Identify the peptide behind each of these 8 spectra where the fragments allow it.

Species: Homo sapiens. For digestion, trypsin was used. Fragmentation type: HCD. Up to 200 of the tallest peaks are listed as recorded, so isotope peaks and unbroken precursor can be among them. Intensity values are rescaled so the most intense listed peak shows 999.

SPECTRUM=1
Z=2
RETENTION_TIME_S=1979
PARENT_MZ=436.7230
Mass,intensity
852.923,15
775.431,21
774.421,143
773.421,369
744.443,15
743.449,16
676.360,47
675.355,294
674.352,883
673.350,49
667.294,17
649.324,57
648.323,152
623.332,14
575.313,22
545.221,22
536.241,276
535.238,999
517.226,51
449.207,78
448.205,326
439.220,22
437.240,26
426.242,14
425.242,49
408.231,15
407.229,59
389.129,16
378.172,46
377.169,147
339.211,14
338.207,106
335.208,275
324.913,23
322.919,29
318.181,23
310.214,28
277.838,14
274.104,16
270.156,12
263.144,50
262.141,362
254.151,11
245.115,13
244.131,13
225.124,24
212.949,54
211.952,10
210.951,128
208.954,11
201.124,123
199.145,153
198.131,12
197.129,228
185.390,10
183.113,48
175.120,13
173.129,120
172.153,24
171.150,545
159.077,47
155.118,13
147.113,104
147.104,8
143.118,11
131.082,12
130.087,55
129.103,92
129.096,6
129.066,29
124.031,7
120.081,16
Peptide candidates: {"[Gln->pyro-Glu]-QILSADDK": 0.99}
Modifications: cyclisation to pyroglutamate on the N-terminus | Error: +3.1 ppm | Protein: Serine-threonine kinase receptor-associated protein (STRAP, Q9Y3F4) | Location: 157-164 | Precursor neutral mass: 871.431 Da | Residues the ladder does not order: Q1-I2
Fragment ions: 129.103 -> y1-H2O, 130.087 -> y1-NH3, 131.082 -> int. SA-CO, 147.113 -> y1, 159.077 -> int. SA, 173.129 -> int. LS-CO, 183.113 -> int. LS-H2O, 197.129 -> a2, 198.131 -> a2 iso1, 201.124 -> int. LS, 225.124 -> b2, 244.131 -> y2-H2O, 245.115 -> y2-NH3, 262.141 -> y2, 263.144 -> y2 iso1, 274.104 -> int. SAD, 310.214 -> a3, 338.207 -> b3, 339.211 -> b3 iso1, 377.169 -> y3, 378.172 -> y3 iso1, 389.129 -> int. SADD, 407.229 -> b4-H2O, 408.231 -> b4-H2O iso1, 425.242 -> b4, 426.242 -> b4 iso1, 448.205 -> y4, 449.207 -> y4 iso1, 517.226 -> y5-H2O, 535.238 -> y5, 536.241 -> y5 iso1, 648.323 -> y6, 649.324 -> y6 iso1

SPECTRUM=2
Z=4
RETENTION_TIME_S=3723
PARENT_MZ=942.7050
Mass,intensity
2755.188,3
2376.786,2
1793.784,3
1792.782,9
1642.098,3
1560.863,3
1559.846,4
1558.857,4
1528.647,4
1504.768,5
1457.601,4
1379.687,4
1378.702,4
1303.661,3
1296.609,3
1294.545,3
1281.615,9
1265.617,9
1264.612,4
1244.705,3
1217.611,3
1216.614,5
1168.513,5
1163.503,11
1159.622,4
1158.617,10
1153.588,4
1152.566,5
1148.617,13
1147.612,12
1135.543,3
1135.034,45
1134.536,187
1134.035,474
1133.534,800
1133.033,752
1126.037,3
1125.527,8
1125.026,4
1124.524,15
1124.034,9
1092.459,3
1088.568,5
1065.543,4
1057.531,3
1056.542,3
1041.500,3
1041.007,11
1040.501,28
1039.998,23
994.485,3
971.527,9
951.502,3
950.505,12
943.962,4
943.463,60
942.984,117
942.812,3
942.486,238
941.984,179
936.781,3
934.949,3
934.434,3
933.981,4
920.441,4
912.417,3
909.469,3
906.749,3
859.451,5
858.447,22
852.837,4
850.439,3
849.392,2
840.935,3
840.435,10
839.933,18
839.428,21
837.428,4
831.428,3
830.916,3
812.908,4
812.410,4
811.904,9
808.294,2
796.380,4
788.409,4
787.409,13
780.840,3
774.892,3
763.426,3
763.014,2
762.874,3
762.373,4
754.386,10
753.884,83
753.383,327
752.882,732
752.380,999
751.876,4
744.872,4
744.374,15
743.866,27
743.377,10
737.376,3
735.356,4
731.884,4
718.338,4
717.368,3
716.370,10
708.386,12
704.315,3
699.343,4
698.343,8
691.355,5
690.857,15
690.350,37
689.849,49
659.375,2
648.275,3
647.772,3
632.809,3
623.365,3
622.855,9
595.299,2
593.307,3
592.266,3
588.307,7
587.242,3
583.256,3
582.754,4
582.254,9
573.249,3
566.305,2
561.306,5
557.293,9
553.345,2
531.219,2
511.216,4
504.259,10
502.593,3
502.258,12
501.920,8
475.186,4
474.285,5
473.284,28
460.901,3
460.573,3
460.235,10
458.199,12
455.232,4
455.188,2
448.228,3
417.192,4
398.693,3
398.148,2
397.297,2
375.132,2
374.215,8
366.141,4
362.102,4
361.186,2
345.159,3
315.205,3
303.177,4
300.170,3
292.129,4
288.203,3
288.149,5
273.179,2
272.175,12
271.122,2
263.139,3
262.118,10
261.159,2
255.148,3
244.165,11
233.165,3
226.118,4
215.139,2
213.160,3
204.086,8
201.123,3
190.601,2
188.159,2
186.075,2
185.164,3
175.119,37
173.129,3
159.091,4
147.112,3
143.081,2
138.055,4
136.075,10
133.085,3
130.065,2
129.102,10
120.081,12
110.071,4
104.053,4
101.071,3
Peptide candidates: {"[Carbamyl]-ETIC[Carbamidomethyl]RVTGGMKVKADRDESSPYAAMLAAQDVAQR": 0.60}
Precursor neutral mass: 3766.791 Da
Fragment ions: 101.071 -> Imm-Q, 104.053 -> Imm-M, 136.075 -> Imm-Y, 143.081 -> int. AA, 173.129 -> int. VT-CO, 175.119 -> y1, 201.123 -> int. VT, 215.139 -> int. TI, 303.177 -> y2, 374.215 -> y3, 458.199 -> int. ADRD, 473.284 -> y4, 474.285 -> y4 iso1, 588.307 -> y5, 716.370 -> y6, 717.368 -> y6 iso1, 787.409 -> y7, 788.409 -> y7 iso1, 830.916 -> y16-H2O(2+), 858.447 -> y8, 859.451 -> y8 iso1, 971.527 -> y9, 994.485 -> b27(3+), 1039.998 -> y19(2+), 1040.501 -> y19(2+) iso1, 1041.007 -> y19(2+) iso2, 1041.500 -> y19(2+) iso3, 1124.034 -> b20-NH3(2+), 1124.524 -> y21-NH3(2+), 1125.026 -> y21-NH3(2+) iso1, 1125.527 -> y21-NH3(2+) iso2, 1126.037 -> y21-NH3(2+) iso3, 1133.033 -> y21(2+), 1133.534 -> y21(2+) iso1, 1134.035 -> y21(2+) iso2, 1134.536 -> y21(2+) iso3, 1504.768 -> y14

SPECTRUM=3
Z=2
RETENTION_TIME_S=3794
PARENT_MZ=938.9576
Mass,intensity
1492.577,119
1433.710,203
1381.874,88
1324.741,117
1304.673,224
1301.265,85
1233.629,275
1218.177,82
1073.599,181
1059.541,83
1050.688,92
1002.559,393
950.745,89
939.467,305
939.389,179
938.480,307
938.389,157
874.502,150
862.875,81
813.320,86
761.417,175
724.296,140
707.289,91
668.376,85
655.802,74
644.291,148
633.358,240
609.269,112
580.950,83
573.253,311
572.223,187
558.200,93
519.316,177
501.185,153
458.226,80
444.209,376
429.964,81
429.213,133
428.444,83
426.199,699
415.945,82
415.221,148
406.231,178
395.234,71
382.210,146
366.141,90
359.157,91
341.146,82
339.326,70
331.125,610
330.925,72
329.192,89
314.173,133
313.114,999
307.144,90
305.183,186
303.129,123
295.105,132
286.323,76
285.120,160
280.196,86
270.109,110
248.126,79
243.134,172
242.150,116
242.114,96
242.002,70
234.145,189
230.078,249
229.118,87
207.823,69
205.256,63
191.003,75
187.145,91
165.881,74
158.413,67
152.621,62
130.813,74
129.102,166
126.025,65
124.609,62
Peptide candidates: {"[Carbamyl]-DATLEAC[Carbamidomethyl]AGALQNLTASK": 0.99}
Modifications: carbamylation on the N-terminus and carbamidomethylation on C7 | Error: +0.5 ppm | Protein: Plakophilin-1 (PKP1, Q13835) | Location: 562-579 | Precursor neutral mass: 1875.901 Da | Residues the ladder does not order: D1-A2, G9-A10, S17-K18
Fragment ions: 129.102 -> y1-H2O, 230.078 -> b2, 234.145 -> y2, 242.150 -> int. LQ, 243.134 -> int. LE, 303.129 -> a3, 305.183 -> y3, 313.114 -> b3-H2O, 314.173 -> int. LEA, 331.125 -> b3, 406.231 -> y4, 415.221 -> int. ATLE, 426.199 -> b4-H2O, 444.209 -> b4, 519.316 -> y5, 573.253 -> b5, 633.358 -> y6, 644.291 -> b6, 761.417 -> y7, 874.502 -> y8, 1002.559 -> y10, 1073.599 -> y11, 1233.629 -> y12, 1304.673 -> y13, 1433.710 -> y14

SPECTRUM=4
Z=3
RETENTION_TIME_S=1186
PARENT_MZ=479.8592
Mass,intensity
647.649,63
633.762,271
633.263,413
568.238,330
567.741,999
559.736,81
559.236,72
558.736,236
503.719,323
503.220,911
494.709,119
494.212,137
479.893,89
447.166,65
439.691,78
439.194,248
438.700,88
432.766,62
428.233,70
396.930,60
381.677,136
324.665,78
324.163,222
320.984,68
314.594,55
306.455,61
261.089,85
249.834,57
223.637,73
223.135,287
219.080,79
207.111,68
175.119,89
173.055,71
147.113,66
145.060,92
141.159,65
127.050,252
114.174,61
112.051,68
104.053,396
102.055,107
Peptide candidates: {"GDMEQN[Deamidated]DSDNRR": 0.75, "GDMEQ[Deamidated]NDSDNRR": 0.20}
Protein: Ras GTPase-activating protein-binding protein 2 (G3BP2, Q9UN86) | Location: 312-323 | Precursor neutral mass: 1436.556 Da
Fragment ions, assuming the first: 102.055 -> Imm-E, 104.053 -> Imm-M, 145.060 -> a2, 173.055 -> b2, 175.119 -> y1, 223.135 -> y3(2+), 223.637 -> y3(2+) iso1, 261.089 -> int. ME, 324.163 -> y5(2+), 324.665 -> y5(2+) iso1, 381.677 -> y6(2+), 428.233 -> y3-NH3, 439.194 -> y7(2+), 439.691 -> y7(2+) iso1, 494.212 -> y8-H2O(2+), 503.220 -> y8(2+), 503.719 -> y8(2+) iso1, 558.736 -> y9-H2O(2+), 559.236 -> y9-H2O(2+) iso1, 559.736 -> y9-H2O(2+) iso2, 567.741 -> y9(2+), 568.238 -> y9(2+) iso1, 633.263 -> y10(2+), 633.762 -> y10(2+) iso1

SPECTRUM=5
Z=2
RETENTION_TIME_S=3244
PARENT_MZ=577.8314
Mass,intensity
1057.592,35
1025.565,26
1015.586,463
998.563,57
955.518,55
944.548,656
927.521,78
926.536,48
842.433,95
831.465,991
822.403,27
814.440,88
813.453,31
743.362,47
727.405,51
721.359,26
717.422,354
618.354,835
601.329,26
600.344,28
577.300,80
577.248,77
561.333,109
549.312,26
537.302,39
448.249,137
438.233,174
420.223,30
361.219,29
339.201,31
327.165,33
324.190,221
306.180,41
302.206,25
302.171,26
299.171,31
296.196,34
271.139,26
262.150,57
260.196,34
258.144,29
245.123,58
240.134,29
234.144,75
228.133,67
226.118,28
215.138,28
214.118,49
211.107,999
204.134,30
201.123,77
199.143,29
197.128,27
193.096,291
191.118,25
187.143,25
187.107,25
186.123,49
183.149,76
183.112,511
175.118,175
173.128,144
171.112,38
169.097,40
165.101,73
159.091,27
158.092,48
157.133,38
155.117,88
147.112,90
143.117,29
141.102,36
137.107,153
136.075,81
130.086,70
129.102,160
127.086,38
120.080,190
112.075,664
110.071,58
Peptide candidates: {"[Acetyl]-PAINVGLSVSR": 0.99}
Modifications: acetylation on the N-terminus | Error: +2.4 ppm | Protein: ATP synthase F(1) complex subunit alpha, mitochondrial (ATP5F1A, P25705) | Location: 406-416 | Precursor neutral mass: 1153.648 Da | Residues the ladder does not order: none
Fragment ions: 112.075 -> a1, 143.117 -> int. GL-CO, 158.092 -> y1-NH3, 169.097 -> int. SV-H2O, 171.112 -> int. GL, 173.128 -> int. LS-CO, 175.118 -> y1, 183.112 -> a2, 186.123 -> int. NV-CO, 187.107 -> int. SV, 193.096 -> b2-H2O, 201.123 -> int. LS, 211.107 -> b2, 214.118 -> int. NV, 228.133 -> int. IN, 240.134 -> int. GLS-H2O, 245.123 -> y2-NH3, 258.144 -> int. GLS, 262.150 -> y2, 271.139 -> int. NVG, 296.196 -> a3, 299.171 -> int. AIN, 306.180 -> b3-H2O, 324.190 -> b3, 361.219 -> y3, 420.223 -> b4-H2O, 438.233 -> b4, 448.249 -> y4, 537.302 -> b5, 561.333 -> y5, 600.344 -> y6-H2O, 601.329 -> y6-NH3, 618.354 -> y6, 717.422 -> y7, 813.453 -> y8-H2O, 814.440 -> y8-NH3, 831.465 -> y8, 926.536 -> y9-H2O, 927.521 -> y9-NH3, 944.548 -> y9, 998.563 -> y10-NH3, 1015.586 -> y10

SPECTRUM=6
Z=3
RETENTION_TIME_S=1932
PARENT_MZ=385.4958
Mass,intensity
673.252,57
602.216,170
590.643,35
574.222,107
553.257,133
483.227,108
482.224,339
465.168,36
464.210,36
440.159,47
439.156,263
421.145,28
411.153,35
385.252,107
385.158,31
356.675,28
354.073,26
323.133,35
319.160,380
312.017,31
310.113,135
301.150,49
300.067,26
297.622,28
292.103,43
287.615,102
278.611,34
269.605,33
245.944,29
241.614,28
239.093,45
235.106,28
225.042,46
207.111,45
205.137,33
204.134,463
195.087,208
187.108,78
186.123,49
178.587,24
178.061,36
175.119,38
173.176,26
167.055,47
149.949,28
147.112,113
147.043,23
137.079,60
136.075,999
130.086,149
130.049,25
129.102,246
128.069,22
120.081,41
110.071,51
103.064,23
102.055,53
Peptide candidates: {"GHDQ[Deamidated]YAYDGK": 0.99}
Modifications: deamidation on Q4 | Error: -1.8 ppm | Protein: HLA class I histocompatibility antigen, B alpha chain (HLA-B, P01889) | Location: 136-145 | Precursor neutral mass: 1153.466 Da | Residues the ladder does not order: G1-H2
Fragment ions: 110.071 -> Imm-H, 129.102 -> y1-H2O, 130.086 -> y1-NH3, 136.075 -> Imm-Y, 137.079 -> Imm-Y iso1, 147.112 -> y1, 186.123 -> y2-H2O, 187.108 -> y2-NH3, 195.087 -> b2, 204.134 -> y2, 205.137 -> y2 iso1, 207.111 -> int. YA-CO, 235.106 -> int. YA, 241.614 -> y4(2+), 292.103 -> b3-H2O, 301.150 -> y3-H2O, 310.113 -> b3, 319.160 -> y3, 421.145 -> b4-H2O, 439.156 -> b4, 440.159 -> b4 iso1, 464.210 -> y4-H2O, 482.224 -> y4, 483.227 -> y4 iso1, 553.257 -> y5, 574.222 -> a5, 602.216 -> b5, 673.252 -> b6

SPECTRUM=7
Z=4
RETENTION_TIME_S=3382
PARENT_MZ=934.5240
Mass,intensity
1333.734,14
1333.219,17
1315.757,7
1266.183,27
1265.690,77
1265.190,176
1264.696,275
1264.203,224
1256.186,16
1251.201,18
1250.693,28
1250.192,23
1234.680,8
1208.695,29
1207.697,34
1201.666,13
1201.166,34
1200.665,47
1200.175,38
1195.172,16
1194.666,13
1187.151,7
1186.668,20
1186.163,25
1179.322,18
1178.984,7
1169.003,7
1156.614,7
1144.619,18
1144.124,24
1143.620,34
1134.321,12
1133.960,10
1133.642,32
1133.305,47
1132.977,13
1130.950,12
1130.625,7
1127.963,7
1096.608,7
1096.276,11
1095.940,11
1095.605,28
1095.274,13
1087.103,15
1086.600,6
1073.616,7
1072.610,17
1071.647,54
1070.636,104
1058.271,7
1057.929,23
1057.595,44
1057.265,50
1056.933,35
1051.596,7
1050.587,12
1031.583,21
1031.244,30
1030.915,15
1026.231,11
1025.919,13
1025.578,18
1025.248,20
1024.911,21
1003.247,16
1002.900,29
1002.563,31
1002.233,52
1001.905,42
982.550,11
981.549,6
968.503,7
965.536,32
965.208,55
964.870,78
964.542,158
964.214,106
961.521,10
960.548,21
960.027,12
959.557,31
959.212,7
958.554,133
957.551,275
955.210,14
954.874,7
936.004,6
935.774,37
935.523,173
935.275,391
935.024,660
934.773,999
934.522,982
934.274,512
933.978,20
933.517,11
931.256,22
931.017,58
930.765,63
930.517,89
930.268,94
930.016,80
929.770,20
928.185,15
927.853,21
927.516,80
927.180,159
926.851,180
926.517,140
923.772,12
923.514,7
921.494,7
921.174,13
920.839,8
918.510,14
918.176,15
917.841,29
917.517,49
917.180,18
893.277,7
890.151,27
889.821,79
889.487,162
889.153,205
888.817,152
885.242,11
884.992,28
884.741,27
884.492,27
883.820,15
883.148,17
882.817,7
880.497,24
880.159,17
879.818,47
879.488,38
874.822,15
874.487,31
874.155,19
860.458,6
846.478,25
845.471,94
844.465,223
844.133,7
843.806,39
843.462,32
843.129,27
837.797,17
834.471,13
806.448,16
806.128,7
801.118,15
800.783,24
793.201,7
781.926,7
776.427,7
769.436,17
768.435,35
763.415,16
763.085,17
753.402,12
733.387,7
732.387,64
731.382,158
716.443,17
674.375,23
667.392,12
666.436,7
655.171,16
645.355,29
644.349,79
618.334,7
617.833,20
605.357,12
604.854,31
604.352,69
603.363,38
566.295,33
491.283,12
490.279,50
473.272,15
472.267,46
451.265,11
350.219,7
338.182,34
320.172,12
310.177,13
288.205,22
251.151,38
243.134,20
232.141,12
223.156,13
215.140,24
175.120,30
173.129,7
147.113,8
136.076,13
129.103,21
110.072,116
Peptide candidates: {"SLHLDGNRLVELGTGSLRGPVNLQHLILSGNQLGR at M+1": 0.85}
Modifications: none | Protein: Leucine-rich repeat and fibronectin type-III domain-containing protein 4 (LRFN4, Q6PJG9) | Location: 100-134 | Precursor neutral mass: 3734.067 Da (M+1 peak) | Residues the ladder does not order: S1-H3, G6-E11, G13-T14, S16-R18, G19-V21, G30-Q32
Fragment ions: 110.072 -> Imm-H, 173.129 -> a2, 175.120 -> y1, 215.140 -> int. EL-CO, 223.156 -> int. LH-CO, 232.141 -> y2, 243.134 -> int. EL, 251.151 -> int. LH, 320.172 -> b3-H2O, 338.182 -> b3, 451.265 -> b4, 566.295 -> b5, 604.352 -> y11(2+), 604.854 -> y11(2+) iso1, 605.357 -> y11(2+) iso2, 617.833 -> b11(2+), 618.334 -> b11(2+) iso1, 644.349 -> y6, 645.355 -> y6 iso1, 674.375 -> b12(2+), 731.382 -> y7, 732.387 -> y7 iso1, 733.387 -> y7 iso2, 753.402 -> b14(2+), 781.926 -> b15(2+), 843.129 -> b24(3+), 843.462 -> b24(3+) iso1, 844.465 -> y8, 845.471 -> y8 iso1, 846.478 -> y8 iso2, 888.817 -> b25(3+), 889.153 -> b25(3+) iso1, 889.487 -> b25(3+) iso2, 889.821 -> b25(3+) iso3, 926.517 -> b26(3+), 926.851 -> b26(3+) iso1, 927.180 -> b26(3+) iso2, 927.516 -> b26(3+) iso3, 929.770 -> precursor-H2O(4+), 930.016 -> precursor-NH3(4+), 930.268 -> precursor-NH3(4+) iso1, 930.517 -> precursor-NH3(4+) iso2, 930.765 -> precursor-NH3(4+) iso3, 934.274 -> precursor(4+), 934.522 -> precursor(4+) iso1, 934.773 -> precursor(4+) iso2, 935.024 -> precursor(4+) iso3, 957.551 -> y9, 958.554 -> y9 iso1, 959.557 -> y9 iso2, 960.027 -> b18(2+), 964.214 -> b27(3+), 964.542 -> b27(3+) iso1, 964.870 -> b27(3+) iso2, 965.208 -> b27(3+) iso3, 1001.905 -> b28(3+), 1002.233 -> b28(3+) iso1, 1002.563 -> b28(3+) iso2, 1002.900 -> b28(3+) iso3, 1030.915 -> b29(3+), 1031.244 -> b29(3+) iso1, 1031.583 -> b29(3+) iso2, 1056.933 -> y30(3+), 1057.265 -> y30(3+) iso1, 1057.595 -> y30(3+) iso2, 1057.929 -> y30(3+) iso3, 1070.636 -> y10, 1071.647 -> y10 iso1, 1086.600 -> b21(2+), 1087.103 -> b21(2+) iso1, 1095.274 -> y31(3+), 1095.605 -> y31(3+) iso1, 1095.940 -> y31(3+) iso2, 1096.276 -> y31(3+) iso3, 1130.625 -> b32(3+), 1130.950 -> b32(3+) iso1, 1132.977 -> y32(3+), 1133.305 -> y32(3+) iso1, 1133.642 -> y32(3+) iso2, 1143.620 -> b22(2+), 1144.124 -> b22(2+) iso1, 1144.619 -> b22(2+) iso2, 1200.175 -> b23(2+), 1207.697 -> y11, 1208.695 -> y11 iso1, 1264.203 -> b24(2+), 1264.696 -> b24(2+) iso1, 1265.190 -> b24(2+) iso2, 1265.690 -> b24(2+) iso3

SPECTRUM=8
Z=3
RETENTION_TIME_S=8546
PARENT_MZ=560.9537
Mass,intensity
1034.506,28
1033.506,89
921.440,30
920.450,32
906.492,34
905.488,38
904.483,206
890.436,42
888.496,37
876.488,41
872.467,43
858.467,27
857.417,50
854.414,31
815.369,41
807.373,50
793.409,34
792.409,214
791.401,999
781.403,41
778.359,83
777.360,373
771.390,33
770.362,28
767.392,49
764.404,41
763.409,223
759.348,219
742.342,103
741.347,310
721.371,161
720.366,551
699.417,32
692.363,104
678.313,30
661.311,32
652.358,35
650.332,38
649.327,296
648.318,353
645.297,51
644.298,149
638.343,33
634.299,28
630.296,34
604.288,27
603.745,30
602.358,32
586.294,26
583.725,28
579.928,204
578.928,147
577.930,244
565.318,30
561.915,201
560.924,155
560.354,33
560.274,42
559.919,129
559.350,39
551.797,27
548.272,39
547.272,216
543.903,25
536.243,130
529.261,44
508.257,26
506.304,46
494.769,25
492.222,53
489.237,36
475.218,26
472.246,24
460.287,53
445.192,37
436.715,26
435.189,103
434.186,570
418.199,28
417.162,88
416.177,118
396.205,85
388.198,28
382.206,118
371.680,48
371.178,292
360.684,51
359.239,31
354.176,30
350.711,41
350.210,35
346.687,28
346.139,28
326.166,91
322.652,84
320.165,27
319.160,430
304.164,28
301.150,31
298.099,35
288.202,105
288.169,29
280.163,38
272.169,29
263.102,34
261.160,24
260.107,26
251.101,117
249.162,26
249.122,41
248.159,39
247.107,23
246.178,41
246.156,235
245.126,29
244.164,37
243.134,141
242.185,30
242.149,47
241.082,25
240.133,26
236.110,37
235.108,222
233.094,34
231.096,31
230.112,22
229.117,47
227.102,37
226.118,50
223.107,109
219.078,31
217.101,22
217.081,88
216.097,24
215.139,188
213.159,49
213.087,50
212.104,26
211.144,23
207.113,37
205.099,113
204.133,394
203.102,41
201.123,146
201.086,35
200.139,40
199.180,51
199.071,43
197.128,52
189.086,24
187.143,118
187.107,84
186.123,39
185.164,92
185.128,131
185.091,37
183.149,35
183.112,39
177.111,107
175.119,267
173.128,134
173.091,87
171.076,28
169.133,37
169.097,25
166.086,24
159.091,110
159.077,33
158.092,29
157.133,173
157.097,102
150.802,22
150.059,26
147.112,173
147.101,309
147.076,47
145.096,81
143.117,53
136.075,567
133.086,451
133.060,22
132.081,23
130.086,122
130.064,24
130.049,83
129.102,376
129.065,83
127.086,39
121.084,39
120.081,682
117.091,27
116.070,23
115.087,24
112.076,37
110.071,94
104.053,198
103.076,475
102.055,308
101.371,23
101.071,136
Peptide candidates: {"DRTYLAALETLDN[Deamidated]GK": 0.98}
Modifications: deamidation on N13 | Error: +1.6 ppm | Protein: Aldehyde dehydrogenase, mitochondrial (ALDH2, P05091) | Location: 115-129 | Precursor neutral mass: 1679.839 Da | Residues the ladder does not order: D1-Y4, L5-A6
Fragment ions: 102.055 -> Imm-E, 129.102 -> y1-H2O, 130.086 -> y1-NH3, 136.075 -> Imm-Y, 147.112 -> y1, 186.123 -> y2-H2O, 187.107 -> y2-NH3, 204.133 -> y2, 301.150 -> y3-H2O, 319.160 -> y3, 320.165 -> y3 iso1, 360.684 -> b6(2+), 396.205 -> b7(2+), 416.177 -> y4-H2O, 417.162 -> y4-NH3, 434.186 -> y4, 435.189 -> y4 iso1, 436.715 -> y8-H2O(2+), 445.192 -> int. TLDN[Deamidated], 508.257 -> b9-H2O(2+), 529.261 -> y5-H2O, 536.243 -> b4, 547.272 -> y5, 548.272 -> y5 iso1, 648.318 -> y6, 649.327 -> y6 iso1, 650.332 -> y6 iso2, 720.366 -> b6, 721.371 -> b6 iso1, 759.348 -> y7-H2O, 763.409 -> a7, 777.360 -> y7, 778.359 -> y7 iso1, 791.401 -> b7, 792.409 -> b7 iso1, 793.409 -> b7 iso2, 876.488 -> a8, 890.436 -> y8, 904.483 -> b8, 905.488 -> b8 iso1, 906.492 -> b8 iso2